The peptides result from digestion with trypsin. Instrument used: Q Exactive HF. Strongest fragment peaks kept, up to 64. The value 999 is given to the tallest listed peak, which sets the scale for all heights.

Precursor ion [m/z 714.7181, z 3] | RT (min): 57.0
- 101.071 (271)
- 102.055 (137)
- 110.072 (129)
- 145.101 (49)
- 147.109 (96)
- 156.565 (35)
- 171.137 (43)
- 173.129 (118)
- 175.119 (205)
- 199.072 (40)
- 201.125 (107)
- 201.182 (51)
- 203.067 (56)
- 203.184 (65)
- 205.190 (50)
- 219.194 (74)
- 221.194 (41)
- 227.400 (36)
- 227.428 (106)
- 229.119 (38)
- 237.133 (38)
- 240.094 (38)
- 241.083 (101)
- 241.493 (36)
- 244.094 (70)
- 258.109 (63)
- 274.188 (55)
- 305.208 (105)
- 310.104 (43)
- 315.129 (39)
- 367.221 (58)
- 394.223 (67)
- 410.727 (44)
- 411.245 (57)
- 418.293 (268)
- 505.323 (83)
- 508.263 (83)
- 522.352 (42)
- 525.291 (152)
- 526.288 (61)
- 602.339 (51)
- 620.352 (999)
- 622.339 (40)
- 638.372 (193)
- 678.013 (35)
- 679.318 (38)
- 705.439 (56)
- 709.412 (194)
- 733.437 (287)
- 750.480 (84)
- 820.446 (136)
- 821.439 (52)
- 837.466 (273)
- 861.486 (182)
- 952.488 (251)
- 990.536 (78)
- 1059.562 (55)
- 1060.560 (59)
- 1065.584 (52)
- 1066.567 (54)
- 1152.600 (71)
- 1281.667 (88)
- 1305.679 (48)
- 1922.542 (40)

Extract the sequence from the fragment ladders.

The precursor's neutral mass is 2141.132 Da, given m/z 714.7181 and charge 3+.

y ions in order from the C-terminus, measured from water plus a proton (19.018):
y1 175.119: +156.101 = R
y2 274.188: +99.069 = V
y3 411.245: +137.057 = H
y4 525.291: +114.046 = N
y5 638.372: +113.081 = L/I
y6 709.412: +71.040 = A
y7 837.466: +128.054 = Q
y8 952.488: +115.022 = D
y9 1065.584: +113.096 = L/I
y10 1152.600: +87.016 = S
Between the last y ion and the whole peptide (MH+): 989.54 = unidentified residues

b series, read from the N-terminus, beginning at a proton (1.007):
b1 418.293: +417.286 = L/I with the terminal +304.21
b2 505.323: +87.030 = S
b3 620.352: +115.029 = D
b4 733.437: +113.085 = L/I
b5 861.486: +128.049 = Q
b6 990.536: +129.050 = E
b(n) 1305.679: +315.143 = unidentified residues

The peptide in the match is [+304.2054]-LSDLQESLDQALNHVR, at 2141.138 Da by calculation. Note that the steps do not separate L from I.

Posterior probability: 99%
Labelled peaks: 101.071: immonium Q, 102.055: immonium E, 110.072: immonium H, 173.129: int SL-CO, 175.119: y1, 201.125: int SL, 203.067: int SD, 229.119: int DL, 237.133: int HV, 244.094: int DQ, 258.109: int QE, 274.188: y2, 315.129: int DQA, 394.223: y3-NH3, 410.727: y7-NH3^2, 411.245: y3, 418.293: b1, 505.323: b2, 508.263: y4-NH3, 525.291: y4, 602.339: b3-H2O, 620.352: b3, 638.372: y5, 705.439: a4, 709.412: y6, 733.437: b4, 820.446: y7-NH3, 837.466: y7, 861.486: b5, 952.488: y8, 990.536: b6, 1059.562: b7-H2O, 1060.560: b7-NH3, 1065.584: y9, 1152.600: y10, 1281.667: y11, 1305.679: b9